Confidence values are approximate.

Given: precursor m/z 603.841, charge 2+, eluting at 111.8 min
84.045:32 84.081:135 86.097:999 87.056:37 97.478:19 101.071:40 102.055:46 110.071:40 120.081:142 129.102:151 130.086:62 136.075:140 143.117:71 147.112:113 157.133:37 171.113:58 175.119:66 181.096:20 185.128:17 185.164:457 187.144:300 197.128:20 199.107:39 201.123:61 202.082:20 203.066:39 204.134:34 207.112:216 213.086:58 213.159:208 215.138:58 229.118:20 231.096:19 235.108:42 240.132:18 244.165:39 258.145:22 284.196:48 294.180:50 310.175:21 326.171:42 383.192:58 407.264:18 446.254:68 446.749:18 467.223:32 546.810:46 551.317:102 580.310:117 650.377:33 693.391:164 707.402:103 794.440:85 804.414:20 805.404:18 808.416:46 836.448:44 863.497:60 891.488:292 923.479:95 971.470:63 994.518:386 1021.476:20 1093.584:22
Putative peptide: IVASEGVGSLFK, 0.99
Elemental formula: C55H91N13O17
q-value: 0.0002
From protein: ADP,ATP carrier protein 3 (AAC3, P18238)
Order taken from the database: G6-V7, G8-S9
Interpreted peaks: y1 = 147.112, y2 = 294.180, y3 = 407.264, y5 = 551.317, y7 = 707.402, y8 = 836.448, y9 = 923.479, y10 = 994.518, y11 = 1093.584, b2 = 213.159, b3 = 284.196, y1-H2O = 129.102, y1-NH3 = 130.086, a2 = 185.164, int. VA-CO = 143.117, int. VA = 171.113, int. SL = 201.123, int. VAS-H2O = 240.132, int. VAS = 258.145, immonium E-H2O = 84.045, immonium K-NH3 = 84.081, immonium L/I = 86.097, immonium E = 102.055, immonium F = 120.081
Probable co-eluting peptide: SDIPTILYER (2+, m/z 603.82): y1 = 175.119, b2 = 203.066, y3 = 467.223, y4 = 580.310, y5 = 693.391, y6 = 794.440, y7 = 891.488

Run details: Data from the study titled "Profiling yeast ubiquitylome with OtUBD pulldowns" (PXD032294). The sample material stems from Saccharomyces cerevisiae. Experimental condition: material: whole cell lysate, affinity pulldown eluate; medium: YPD; time: mid-exponential phase. For digestion, trypsin was used. The instrument used was Q Exactive.